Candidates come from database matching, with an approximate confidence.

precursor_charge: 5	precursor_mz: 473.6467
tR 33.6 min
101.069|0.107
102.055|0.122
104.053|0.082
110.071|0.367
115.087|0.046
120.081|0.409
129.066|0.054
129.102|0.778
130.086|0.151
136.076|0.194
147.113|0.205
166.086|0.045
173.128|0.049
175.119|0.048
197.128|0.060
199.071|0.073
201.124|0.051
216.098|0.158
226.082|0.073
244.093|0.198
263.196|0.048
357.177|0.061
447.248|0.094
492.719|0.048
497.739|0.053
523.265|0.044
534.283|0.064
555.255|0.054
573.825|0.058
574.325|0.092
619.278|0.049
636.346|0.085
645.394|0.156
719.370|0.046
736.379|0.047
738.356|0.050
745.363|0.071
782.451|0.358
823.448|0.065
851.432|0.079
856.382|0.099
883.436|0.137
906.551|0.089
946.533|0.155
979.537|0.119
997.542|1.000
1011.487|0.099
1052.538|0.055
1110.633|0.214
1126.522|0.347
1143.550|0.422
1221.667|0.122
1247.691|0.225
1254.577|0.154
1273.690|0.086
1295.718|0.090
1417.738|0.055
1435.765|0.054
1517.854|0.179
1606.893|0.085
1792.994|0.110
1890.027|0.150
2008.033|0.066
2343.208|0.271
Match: NEIKNHFQDQISQHGKEAIK
Probability correct: 0.99
Mods: none
Elemental formula: C102H162N32O33
Theoretical neutral mass: 2363.1982 Da
Backbone bonds with an ion: 11 of 19
Measured neutral mass: 2363.197 Da
Ions assigned: 997.542 -> y9, 129.102 -> y1-H2O, 120.081 -> Imm-F, 110.071 -> Imm-H, 782.451 -> y7, 1126.522 -> b9, 1110.633 -> y10, 147.113 -> y1, 244.093 -> b2, 216.098 -> a2, 645.394 -> y6, 1254.577 -> b10, 130.086 -> y1-NH3, 883.436 -> b7, 102.055 -> Imm-E, 1221.667 -> y11-NH3, 979.537 -> y9-H2O, 1011.487 -> b8, 447.248 -> y8-NH3++, 226.082 -> b2-H2O, 2008.033 -> y17, 357.177 -> b3, 1052.538 -> y18-NH3++, 555.255 -> b9-NH3++, 497.739 -> b8-NH3++, 201.124 -> internal IS, 173.128 -> internal IS-CO, 619.278 -> b10-NH3++, 736.379 -> b6

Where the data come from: Species: Mus musculus. No digest: the peptides were measured without adding a protease. Spectrometer: Q Exactive.